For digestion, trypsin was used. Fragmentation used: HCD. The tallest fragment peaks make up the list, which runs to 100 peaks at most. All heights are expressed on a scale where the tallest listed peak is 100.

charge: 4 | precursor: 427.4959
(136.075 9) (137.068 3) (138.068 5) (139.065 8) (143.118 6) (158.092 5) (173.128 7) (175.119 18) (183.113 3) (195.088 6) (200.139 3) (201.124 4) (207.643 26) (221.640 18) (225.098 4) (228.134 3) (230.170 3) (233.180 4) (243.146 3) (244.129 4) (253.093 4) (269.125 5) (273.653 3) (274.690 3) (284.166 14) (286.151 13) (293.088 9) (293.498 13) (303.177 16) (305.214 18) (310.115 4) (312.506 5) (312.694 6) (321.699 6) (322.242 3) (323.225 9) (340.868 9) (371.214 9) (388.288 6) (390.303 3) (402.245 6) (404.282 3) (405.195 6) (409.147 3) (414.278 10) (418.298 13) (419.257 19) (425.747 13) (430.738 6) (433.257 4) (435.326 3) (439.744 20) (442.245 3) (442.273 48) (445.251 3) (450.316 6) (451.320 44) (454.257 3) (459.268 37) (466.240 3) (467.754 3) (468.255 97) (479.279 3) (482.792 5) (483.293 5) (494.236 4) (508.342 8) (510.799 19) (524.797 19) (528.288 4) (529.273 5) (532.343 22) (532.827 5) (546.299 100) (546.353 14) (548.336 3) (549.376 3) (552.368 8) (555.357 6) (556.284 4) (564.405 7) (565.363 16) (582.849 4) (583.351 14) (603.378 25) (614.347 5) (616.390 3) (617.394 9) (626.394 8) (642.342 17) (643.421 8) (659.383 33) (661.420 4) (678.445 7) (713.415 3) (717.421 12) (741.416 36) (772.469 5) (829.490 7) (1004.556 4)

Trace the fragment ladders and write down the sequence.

The precursor appears at m/z 427.4959 with charge 4+; its neutral mass is 1705.954 Da.

Reading from the C-terminal end, the y series starts at water plus a proton (19.018):
y1 175.119: +156.101 = R
y2 303.177: +128.058 = Q
y3 402.245: +99.068 = V
y4 459.268: +57.023 = G
y5 546.299: +87.031 = S
y6 659.383: +113.084 = L/I
y7 772.469: +113.086 = L/I
y8 829.490: +57.021 = G
Taking the last y ion from MH+ leaves 877.47 = a gap of unknown composition

The b series goes from the N-terminus, and its starting value is a proton (1.007):
b1 442.273: +441.266 = H with the terminal +304.21
b2 555.357: +113.084 = L/I
b3 626.394: +71.037 = A
b4 741.416: +115.022 = D

Between the cleavages of b 741.416 and y 829.490, by the precursor mass: 137.06 = H

The matching peptide is [TMTpro]-HLADHGLLSGVQR; 1705.955 Da is its calculated mass. Note that the steps do not separate L from I.

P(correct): 99%
Fragment ions: 158.092: y1-NH3; 173.128: internal-LS-CO; 175.119: y1; 183.113: internal-LS-H2O; 195.088: internal-HG; 200.139: internal-VQ-CO; 201.124: internal-LS; 221.640: b1++; 225.098: internal-DH-CO; 228.134: internal-VQ; 244.129: internal-SGV; 253.093: internal-DH; 273.653: y5++; 286.151: y2-NH3; 293.498: b5+++; 303.177: y2; 305.214: intact tag; 310.115: internal-DHG; 312.506: b6+++; 371.214: b4++; 402.245: y3; 414.278: a1; 430.738: b5-H2O++; 439.744: b5++; 442.245: y4-NH3; 442.273: b1; 459.268: y4; 468.255: b6++; 524.797: b7++; 528.288: y5-H2O; 529.273: y5-NH3; 546.299: y5; 555.357: b2; 626.394: b3; 659.383: y6; 741.416: b4; 772.469: y7; 829.490: y8